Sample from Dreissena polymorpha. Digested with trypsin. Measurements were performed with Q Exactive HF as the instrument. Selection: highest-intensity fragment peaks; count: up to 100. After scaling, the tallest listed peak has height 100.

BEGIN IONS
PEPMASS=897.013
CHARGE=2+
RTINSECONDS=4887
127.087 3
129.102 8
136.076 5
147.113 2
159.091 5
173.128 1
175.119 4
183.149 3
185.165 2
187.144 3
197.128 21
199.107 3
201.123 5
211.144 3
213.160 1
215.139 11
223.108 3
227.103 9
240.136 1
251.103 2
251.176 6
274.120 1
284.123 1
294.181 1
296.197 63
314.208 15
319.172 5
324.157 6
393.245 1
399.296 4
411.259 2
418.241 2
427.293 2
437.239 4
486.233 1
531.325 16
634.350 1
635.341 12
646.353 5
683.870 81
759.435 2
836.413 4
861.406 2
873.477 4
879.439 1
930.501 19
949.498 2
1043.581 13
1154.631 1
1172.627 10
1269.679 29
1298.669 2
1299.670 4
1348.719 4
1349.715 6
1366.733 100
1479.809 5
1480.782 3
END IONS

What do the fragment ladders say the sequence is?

The precursor is at m/z 897.013, its charge is 2+, and its neutral mass is 1792.011 Da.

y series, reading in from the C-terminus, initial value water plus a proton (19.018):
y1 175.119: +156.101 = R
y3 319.172: +144.053 = a gap (could be G + S, in either order)
y4 418.241: +99.069 = V
y5 531.325: +113.084 = L/I
y6 646.353: +115.028 = D
y7 759.435: +113.082 = L/I
y8 873.477: +114.042 = N
y9 930.501: +57.024 = G
y10 1043.581: +113.080 = L/I
y11 1172.627: +129.046 = E
y12 1269.679: +97.052 = P
y13 1366.733: +97.054 = P
y14 1479.809: +113.076 = L/I
MH+ exceeds the last y ion by 313.21, corresponding to an unassigned stretch

Reading from the N-terminal end, the b series starts at a proton (1.007):
b2 215.139: +214.132 = a gap (could be L/I + T, in either order)
b3 314.208: +99.069 = V
b4 427.293: +113.085 = L/I

Putting the steps together: {214.132}VLPPELGNLDLV{144.053}R. This is not a full sequence. Mass does not tell L from I, so L stands for either.

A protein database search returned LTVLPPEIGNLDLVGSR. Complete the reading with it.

- LT: calculated 214.132, observed 214.132
- GS: calculated 144.053, observed 144.053
Calculated mass 1792.009 Da; observed 1792.011 Da.

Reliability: very high
Fragment matches:
| m/z | ion |
|---|---|
| 1366.73 | y13 |
| 683.87 | y13++ |
| 296.20 | b3-H2O |
| 1269.68 | y12 |
| 197.13 | b2-H2O |
| 930.50 | y9 |
| 531.33 | y5 |
| 314.21 | b3 |
| 1043.58 | y10 |
| 635.34 | y12++ |
| 215.14 | b2 |
| 1172.63 | y11 |
| 227.10 | int(PE) |
| 1349.72 | y13-NH3 |
| 324.16 | int(PPE) |
| 646.35 | y6 |
| 201.12 | int(TV) |
| 1479.81 | y14 |
| 319.17 | y3 |
| 437.24 | y8++ |
| 175.12 | y1 |
| 1348.72 | y13-H2O |
| 399.30 | a4 |
| 873.48 | y8 |
| 187.14 | a2 |
| 211.14 | int(LP) |
| 199.11 | int(PE-CO) |
| 183.15 | int(LP-CO) |
| 185.17 | int(VL-CO) |
| 759.44 | y7 |
| 418.24 | y4 |
| 411.26 | int(TVLP) |
| 427.29 | b4 |
| 173.13 | int(TV-CO) |
| 213.16 | int(VL) |